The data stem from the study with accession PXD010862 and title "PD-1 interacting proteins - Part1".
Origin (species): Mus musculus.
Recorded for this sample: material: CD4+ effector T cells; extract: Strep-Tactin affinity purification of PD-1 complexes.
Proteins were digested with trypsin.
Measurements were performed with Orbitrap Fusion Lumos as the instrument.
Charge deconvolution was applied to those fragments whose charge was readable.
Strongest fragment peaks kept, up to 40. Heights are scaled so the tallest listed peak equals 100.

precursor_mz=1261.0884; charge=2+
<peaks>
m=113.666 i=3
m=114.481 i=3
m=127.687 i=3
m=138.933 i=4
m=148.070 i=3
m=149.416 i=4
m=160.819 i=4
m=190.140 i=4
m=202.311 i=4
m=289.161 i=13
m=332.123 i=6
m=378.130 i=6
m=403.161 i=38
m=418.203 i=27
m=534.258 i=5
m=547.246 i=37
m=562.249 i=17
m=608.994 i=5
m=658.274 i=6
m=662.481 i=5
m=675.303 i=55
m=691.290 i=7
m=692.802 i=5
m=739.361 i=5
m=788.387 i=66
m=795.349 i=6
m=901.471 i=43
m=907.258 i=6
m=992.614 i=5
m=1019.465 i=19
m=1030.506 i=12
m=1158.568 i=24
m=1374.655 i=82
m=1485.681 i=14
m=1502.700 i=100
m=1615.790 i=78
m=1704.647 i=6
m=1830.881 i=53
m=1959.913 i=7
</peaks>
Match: DFS(fo)ALESQLQDTQELLQEENR
Assignment confidence: speculative
What each peak is:
289.161: y2 +NR
418.203: y3 +E
547.246: y4 +E
675.303: y5 +Q
788.387: y6 +L
901.471: y7 +L
1030.506: y8 +E
1158.568: y9 +Q
1374.655: y11 +DT
1502.700: y12 +Q
1615.790: y13 +L
1830.881: y15 +SQ
1959.913: y16 +E
378.130: b3 +DFS(fo)
562.249: b5 +AL
691.290: b6 +E
1019.465: b9 +SQL
658.274: y5-NH3
1485.681: y12-NH3
534.258: a5